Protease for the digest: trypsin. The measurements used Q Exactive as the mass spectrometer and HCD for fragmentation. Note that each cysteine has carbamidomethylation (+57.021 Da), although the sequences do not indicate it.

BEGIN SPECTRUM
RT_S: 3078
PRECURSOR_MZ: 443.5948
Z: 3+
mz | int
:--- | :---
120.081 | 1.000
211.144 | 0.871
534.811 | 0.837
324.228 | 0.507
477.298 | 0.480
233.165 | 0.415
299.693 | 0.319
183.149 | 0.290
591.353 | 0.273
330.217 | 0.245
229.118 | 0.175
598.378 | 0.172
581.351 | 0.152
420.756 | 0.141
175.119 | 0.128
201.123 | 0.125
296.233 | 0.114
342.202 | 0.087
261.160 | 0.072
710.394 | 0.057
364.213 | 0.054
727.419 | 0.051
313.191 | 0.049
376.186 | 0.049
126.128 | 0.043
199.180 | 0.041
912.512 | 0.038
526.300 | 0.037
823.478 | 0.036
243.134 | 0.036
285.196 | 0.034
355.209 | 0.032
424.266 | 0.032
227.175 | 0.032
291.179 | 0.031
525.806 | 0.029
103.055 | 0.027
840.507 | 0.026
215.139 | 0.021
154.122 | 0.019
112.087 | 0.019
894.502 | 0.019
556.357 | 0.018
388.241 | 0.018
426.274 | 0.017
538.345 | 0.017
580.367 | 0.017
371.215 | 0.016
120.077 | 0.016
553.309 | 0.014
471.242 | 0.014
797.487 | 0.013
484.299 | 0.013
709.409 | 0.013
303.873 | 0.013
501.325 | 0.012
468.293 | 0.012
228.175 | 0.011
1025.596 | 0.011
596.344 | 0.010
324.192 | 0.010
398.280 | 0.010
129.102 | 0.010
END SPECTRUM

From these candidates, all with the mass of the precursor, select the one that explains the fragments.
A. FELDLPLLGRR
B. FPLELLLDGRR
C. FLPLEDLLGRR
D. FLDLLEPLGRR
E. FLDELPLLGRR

D: FLDLLEPLGRR. A count of matched b and y ions gives 4 for A, 3 for B, 6 for C, 14 for D and 8 for E.

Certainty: very strong, 99%
Peak labels: y1 (175.119), y3 (388.241), y4 (501.325), y5 (598.378), y5++ (299.693), y6 (727.419), y6++ (364.213), y7 (840.507), y7++ (420.756), y8++ (477.298), y9++ (534.811), y10++ (591.353), b2 (261.160), b3 (376.186), y3-NH3 (371.215), y4-NH3 (484.299), y5-NH3 (581.351), y5-NH3++ (291.179), y6-H2O (709.409), y6-NH3 (710.394), y6-H2O++ (355.209), y7-NH3 (823.478), y8-H2O++ (468.293), y9-H2O++ (525.806), y9-NH3++ (526.300), a2 (233.165), internal PL-CO (183.149), internal LL-CO (199.180), internal LD-CO (201.123), internal PL (211.144), internal LE-CO (215.139), internal LL (227.175), internal LD (229.118), internal LE (243.134), internal LDL (342.202), internal PLGR (424.266), internal DLLE (471.242), R-NH3 immonium (112.087), F immonium (120.081)